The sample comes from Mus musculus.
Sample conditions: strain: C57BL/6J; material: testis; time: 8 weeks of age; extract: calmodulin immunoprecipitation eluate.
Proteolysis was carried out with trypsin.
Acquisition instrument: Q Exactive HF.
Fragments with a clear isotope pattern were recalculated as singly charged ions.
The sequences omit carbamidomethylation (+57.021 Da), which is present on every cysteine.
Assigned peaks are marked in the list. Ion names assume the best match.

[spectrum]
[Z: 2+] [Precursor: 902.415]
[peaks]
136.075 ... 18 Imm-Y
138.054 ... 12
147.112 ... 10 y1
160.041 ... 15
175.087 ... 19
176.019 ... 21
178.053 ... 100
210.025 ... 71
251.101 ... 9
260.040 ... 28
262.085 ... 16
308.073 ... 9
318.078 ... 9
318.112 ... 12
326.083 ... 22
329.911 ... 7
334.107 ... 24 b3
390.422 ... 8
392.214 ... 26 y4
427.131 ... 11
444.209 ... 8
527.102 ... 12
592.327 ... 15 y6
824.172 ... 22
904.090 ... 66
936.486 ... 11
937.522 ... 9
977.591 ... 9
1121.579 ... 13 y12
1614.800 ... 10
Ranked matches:
1. AM(ox)DYWGQGTSVTVSSAK	0.90
PTMs: oxidation on M2; Intensity explained: 17%; Backbone bonds with an ion: 5 of 16; Observed mass: 1802.815 Da; Residues whose order the peaks leave open: A1-D3, Y4-W5, G6-V11, T12-V13, S14-A16